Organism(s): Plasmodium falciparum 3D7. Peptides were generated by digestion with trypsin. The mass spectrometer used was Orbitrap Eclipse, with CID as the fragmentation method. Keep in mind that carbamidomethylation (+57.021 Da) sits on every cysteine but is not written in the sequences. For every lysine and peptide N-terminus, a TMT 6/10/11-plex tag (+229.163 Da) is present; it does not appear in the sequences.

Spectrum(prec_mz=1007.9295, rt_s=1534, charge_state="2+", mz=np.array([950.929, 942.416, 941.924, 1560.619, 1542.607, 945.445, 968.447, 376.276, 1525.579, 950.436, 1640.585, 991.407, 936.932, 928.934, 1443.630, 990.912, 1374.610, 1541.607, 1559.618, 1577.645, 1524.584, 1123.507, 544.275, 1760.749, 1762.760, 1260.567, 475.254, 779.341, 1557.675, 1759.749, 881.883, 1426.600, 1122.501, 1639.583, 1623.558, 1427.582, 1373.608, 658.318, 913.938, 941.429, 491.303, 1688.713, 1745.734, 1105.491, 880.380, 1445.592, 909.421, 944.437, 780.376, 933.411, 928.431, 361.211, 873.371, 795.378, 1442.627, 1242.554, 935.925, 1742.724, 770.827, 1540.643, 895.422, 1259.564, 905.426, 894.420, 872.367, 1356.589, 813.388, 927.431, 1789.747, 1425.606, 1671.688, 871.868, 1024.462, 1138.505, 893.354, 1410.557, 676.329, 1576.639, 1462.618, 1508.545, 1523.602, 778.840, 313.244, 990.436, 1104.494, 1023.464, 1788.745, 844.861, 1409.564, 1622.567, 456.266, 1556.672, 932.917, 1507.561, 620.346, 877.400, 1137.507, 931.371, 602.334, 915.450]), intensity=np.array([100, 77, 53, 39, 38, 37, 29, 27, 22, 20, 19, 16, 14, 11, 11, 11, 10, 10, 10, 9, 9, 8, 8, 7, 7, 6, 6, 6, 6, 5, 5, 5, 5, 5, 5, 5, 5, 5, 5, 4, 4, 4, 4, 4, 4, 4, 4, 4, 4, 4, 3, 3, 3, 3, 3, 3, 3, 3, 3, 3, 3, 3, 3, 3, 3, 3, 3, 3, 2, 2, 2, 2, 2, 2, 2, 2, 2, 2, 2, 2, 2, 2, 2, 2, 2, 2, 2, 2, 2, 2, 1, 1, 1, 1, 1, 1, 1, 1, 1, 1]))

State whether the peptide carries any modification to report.
Yes, it is modified: phosphorylation on S3.

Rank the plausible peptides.
MNS(+79.97)NHNNNCEDK [secure, 99%]

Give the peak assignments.
| m/z | ion |
|---|---|
| 361.211 | b1 |
| 376.276 | y1 |
| 475.254 | b2 |
| 491.303 | y2 |
| 544.275 | b3-H3PO4 |
| 602.334 | y3-H2O |
| 620.346 | y3 |
| 658.318 | b4-H3PO4 |
| 778.840 | y11-H3PO4 2+ |
| 780.376 | y4 |
| 795.378 | b5-H3PO4 |
| 877.400 | y5-NH3 |
| 893.354 | b5 |
| 894.420 | y5 |
| 895.422 | y5 isotope |
| 909.421 | b6-H3PO4 |
| 1023.464 | b7-H3PO4 |
| 1104.494 | y7-H2O |
| 1122.501 | y7 |
| 1137.507 | b8-H3PO4 |
| 1259.564 | y8 |
| 1356.589 | y9-NH3 |
| 1373.608 | y9 |
| 1442.627 | y10-H3PO4 |
| 1541.607 | b11-H3PO4 |
| 1556.672 | y11-H3PO4 |
| 1622.567 | b11-NH3 |
| 1639.583 | b11 |

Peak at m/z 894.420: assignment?
That's y5 at m/z 894.420, in other words the last 5 residues (NCEDK), charge 1+.

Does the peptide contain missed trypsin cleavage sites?
No, none.